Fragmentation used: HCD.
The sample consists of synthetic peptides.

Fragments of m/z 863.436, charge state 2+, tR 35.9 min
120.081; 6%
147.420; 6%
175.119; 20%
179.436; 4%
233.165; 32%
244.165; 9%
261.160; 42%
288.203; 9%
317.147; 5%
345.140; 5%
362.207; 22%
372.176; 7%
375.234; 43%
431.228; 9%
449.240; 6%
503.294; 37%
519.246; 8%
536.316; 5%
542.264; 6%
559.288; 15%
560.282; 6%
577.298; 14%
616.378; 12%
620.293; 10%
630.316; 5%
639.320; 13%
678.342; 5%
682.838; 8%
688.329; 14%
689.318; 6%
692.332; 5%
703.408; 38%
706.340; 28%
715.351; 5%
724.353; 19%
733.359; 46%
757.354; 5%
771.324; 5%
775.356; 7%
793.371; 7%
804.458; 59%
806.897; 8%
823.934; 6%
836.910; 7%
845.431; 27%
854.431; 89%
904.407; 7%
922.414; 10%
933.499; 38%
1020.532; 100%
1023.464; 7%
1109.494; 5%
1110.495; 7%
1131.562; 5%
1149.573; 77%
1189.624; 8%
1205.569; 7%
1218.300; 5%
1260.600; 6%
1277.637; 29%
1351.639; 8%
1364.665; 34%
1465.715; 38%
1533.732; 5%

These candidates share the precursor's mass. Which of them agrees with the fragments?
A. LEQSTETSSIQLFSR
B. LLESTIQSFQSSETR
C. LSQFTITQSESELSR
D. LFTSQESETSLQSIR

D, i.e. LFTSQESETSLQSIR. The b and y ion matches total 4 for A, 2 for B, 6 for C and 27 for D.

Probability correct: 0.99
Identified fragments: 1020.532 (y9), 854.431 (prec-H2O++), 1149.573 (y10), 804.458 (y7), 733.359 (y13++), 375.234 (y3), 261.160 (b2), 1465.715 (y13), 703.408 (y6), 933.499 (y8), 503.294 (y4), 1364.665 (y12), 233.165 (a2), 1277.637 (y11), 706.340 (b6), 362.207 (b3), 175.119 (y1), 724.353 (y13-H2O++), 559.288 (b5-H2O), 577.298 (b5), 688.329 (b6-H2O), 639.320 (y11++), 616.378 (y5), 922.414 (b8), 288.203 (y2), 431.228 (b4-H2O), 1351.639 (b12), 806.897 (y14++), 682.838 (y12++), 904.407 (b8-H2O), 793.371 (b7), 1110.495 (b10), 1023.464 (b9), 775.356 (b7-H2O), 1205.569 (b11-H2O), 1260.600 (y11-NH3), 449.240 (b4), 689.318 (b6-NH3), 120.081 (immonium F), 317.147 (int. TSQ), 1533.732 (b14-H2O), 630.316 (y11-H2O++), 678.342 (a6), 345.140 (int. SQE), 1131.562 (y10-H2O)